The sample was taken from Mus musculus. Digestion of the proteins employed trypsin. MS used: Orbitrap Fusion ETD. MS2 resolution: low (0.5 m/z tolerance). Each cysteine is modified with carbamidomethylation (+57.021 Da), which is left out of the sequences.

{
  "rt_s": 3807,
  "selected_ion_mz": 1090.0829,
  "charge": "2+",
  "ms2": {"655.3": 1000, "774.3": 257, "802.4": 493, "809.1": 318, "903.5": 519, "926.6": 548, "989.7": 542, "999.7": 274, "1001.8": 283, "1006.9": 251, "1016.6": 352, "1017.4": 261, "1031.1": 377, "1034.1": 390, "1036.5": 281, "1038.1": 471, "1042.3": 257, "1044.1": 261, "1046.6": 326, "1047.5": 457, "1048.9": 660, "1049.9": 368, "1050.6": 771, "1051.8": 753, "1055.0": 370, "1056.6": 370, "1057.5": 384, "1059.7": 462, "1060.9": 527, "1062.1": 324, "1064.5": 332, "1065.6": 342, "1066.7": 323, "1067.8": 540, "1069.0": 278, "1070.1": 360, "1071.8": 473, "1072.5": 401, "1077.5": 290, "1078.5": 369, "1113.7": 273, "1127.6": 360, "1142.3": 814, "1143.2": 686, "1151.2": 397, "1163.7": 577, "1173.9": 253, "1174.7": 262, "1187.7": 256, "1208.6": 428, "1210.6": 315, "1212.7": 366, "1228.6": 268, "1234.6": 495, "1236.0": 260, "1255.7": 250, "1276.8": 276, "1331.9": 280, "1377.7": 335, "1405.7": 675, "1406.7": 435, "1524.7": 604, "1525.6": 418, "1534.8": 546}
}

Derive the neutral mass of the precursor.
2178.151 Da [(m/z − 1.00728) × 2].

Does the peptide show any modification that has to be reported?
No, none to report.

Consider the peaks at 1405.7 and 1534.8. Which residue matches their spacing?
With a residue mass of 129.0, glutamate (E) matches the gap of 129.1.

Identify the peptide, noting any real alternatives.
ALQGFKEGNALFTFPNTPVK
Conf.: firm, 99%

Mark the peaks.
655.3 -> y6, 774.3 -> b7, 802.4 -> y7, 903.5 -> y8, 1016.6 -> b10, 1050.6 -> y9, 1163.7 -> y10, 1234.6 -> y11, 1377.7 -> b13, 1405.7 -> y13, 1406.7 -> y13 isotope, 1524.7 -> b14, 1525.6 -> b14 isotope, 1534.8 -> y14